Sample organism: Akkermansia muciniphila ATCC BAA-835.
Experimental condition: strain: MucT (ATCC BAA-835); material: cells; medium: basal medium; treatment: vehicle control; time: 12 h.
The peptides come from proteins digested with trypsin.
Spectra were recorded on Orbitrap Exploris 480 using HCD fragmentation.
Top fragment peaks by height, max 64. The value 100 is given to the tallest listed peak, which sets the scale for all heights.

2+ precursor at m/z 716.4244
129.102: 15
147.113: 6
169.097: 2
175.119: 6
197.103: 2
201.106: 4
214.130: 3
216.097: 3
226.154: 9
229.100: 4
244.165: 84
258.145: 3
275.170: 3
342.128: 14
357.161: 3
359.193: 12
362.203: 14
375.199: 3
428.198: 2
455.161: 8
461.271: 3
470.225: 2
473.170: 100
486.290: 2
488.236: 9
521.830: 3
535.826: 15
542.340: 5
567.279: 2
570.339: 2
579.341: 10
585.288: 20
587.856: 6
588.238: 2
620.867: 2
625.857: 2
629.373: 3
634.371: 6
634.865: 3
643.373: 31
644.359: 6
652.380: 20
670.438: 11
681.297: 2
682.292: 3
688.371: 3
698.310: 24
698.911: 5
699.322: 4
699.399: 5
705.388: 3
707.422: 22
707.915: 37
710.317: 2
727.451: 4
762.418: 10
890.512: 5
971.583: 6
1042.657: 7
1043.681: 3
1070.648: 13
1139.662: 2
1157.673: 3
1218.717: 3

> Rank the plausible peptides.
1. GRSLKKGPFVSQK (very strong, 99%)

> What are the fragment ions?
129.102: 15 [y1-H2O]
147.113: 6 [y1]
169.097: 2 [unknown]
175.119: 6 [unknown]
197.103: 2 [b2-NH3]
201.106: 4 [unknown]
214.130: 3 [b2]
216.097: 3 [unknown]
226.154: 9 [unknown]
229.100: 4 [unknown]
244.165: 84 [unknown]
258.145: 3 [y2-NH3]
275.170: 3 [y2]
342.128: 14 [unknown]
357.161: 3 [unknown]
359.193: 12 [unknown]
362.203: 14 [y3]
375.199: 3 [unknown]
428.198: 2 [unknown]
455.161: 8 [unknown]
461.271: 3 [y4]
470.225: 2 [unknown]
473.170: 100 [unknown]
486.290: 2 [b9++]
488.236: 9 [unknown]
521.830: 3 [unknown]
535.826: 15 [b10++]
542.340: 5 [b5]
567.279: 2 [unknown]
570.339: 2 [b11-H2O++]
579.341: 10 [b11++]
585.288: 20 [unknown]
587.856: 6 [unknown]
588.238: 2 [unknown]
620.867: 2 [unknown]
625.857: 2 [unknown]
629.373: 3 [unknown]
634.371: 6 [b12-H2O++]
634.865: 3 [b12-NH3++]
643.373: 31 [b12++]
644.359: 6 [unknown]
652.380: 20 [unknown]
670.438: 11 [b6]
681.297: 2 [unknown]
682.292: 3 [unknown]
688.371: 3 [y6-NH3]
698.310: 24 [unknown]
698.911: 5 [unknown]
699.322: 4 [unknown]
699.399: 5 [unknown]
705.388: 3 [y6]
707.422: 22 [prec-H2O++]
707.915: 37 [prec-NH3++]
710.317: 2 [unknown]
727.451: 4 [b7]
762.418: 10 [y7]
890.512: 5 [y8]
971.583: 6 [b9]
1042.657: 7 [a10]
1043.681: 3 [unknown]
1070.648: 13 [b10]
1139.662: 2 [b11-H2O]
1157.673: 3 [b11]
1218.717: 3 [y11]

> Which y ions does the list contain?
y1, y2, y3, y4, y6, y7, y8 and y11.

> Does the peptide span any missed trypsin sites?
3 missed: after R2, K5 and K6.

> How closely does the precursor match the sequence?
Calculated m/z: 716.4252; error: -1.1 ppm.